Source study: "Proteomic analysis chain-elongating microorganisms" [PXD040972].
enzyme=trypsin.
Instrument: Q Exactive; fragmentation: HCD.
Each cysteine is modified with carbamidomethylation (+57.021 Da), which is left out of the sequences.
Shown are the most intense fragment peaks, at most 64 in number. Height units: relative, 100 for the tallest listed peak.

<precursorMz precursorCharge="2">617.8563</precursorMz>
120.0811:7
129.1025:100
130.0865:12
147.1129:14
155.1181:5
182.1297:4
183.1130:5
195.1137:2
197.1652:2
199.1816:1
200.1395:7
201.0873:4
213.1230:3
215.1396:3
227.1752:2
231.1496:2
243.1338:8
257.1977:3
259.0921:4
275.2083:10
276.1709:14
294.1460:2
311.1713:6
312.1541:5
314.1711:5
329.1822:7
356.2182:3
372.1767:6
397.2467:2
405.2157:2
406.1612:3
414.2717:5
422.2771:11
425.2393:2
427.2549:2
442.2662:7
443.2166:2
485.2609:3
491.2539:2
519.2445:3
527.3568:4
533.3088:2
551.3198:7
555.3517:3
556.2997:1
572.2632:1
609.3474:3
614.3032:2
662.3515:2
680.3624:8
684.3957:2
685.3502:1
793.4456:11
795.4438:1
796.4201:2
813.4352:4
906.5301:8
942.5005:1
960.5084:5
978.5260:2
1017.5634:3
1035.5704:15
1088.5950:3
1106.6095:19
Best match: KAELEIKFEK
Confidence: low, 40%
Other contenders: KAEELIKFEK - very low, 35%; something else - very low, 25%
The order of two neighbouring residues is in doubt.
Precursor neutral mass: 1233.698 Da
Assignments (top candidate): 120.0811 [F immonium], 129.1025 [y1-18], 130.0865 [y1-17], 147.1129 [y1], 182.1297 [b2-18], 183.1130 [b2-17], 200.1395 [b2], 311.1713 [b3-18], 312.1541 [b3-17], 314.1711 [int(AEL)], 329.1822 [b3], 356.2182 [int(LEI)], 372.1767 [int(ELE)], 405.2157 [y3-18], 414.2717 [a4], 425.2393 [b4-17], 442.2662 [b4], 443.2166 [int(AELE)], 485.2609 [int(ELEI)], 533.3088 [y4-18], 551.3198 [y4], 609.3474 [parent-17^2], 684.3957 [b6], 793.4456 [y6], 906.5301 [y7], 1017.5634 [y8-18], 1035.5704 [y8], 1088.5950 [b9], 1106.6095 [y9]